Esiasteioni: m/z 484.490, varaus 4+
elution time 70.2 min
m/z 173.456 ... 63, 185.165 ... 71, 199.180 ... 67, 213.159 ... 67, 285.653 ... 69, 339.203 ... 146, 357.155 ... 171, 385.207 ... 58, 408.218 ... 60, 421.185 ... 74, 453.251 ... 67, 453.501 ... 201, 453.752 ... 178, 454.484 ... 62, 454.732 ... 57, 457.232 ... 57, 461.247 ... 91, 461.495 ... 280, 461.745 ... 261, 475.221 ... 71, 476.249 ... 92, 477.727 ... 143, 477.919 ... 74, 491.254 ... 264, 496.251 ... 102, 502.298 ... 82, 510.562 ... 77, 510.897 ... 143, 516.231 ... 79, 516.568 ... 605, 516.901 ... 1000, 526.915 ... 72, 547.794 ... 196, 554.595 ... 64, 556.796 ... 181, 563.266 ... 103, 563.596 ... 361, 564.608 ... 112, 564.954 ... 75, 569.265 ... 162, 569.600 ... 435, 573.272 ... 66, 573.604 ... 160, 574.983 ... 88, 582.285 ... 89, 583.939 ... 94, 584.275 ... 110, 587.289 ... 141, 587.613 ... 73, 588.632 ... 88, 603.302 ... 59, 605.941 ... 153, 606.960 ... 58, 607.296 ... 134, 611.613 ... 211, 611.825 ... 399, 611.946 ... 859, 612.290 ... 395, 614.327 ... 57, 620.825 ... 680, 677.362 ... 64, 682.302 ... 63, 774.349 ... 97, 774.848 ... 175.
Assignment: not identified
Measured neutral mass: 1933.931 Da

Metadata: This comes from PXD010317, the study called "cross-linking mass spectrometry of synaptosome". Taxonomy: Mus musculus. Recorded for this sample: run type: fraction series; strain: C57BL/6; material: hippocampus; extract: synaptosome fraction; treatment: DSSO cross-linking; fraction: SCX fraction 19. Cleaved with trypsin. Tandem mass spectra were obtained on LTQ Orbitrap Elite by means of CID fragmentation.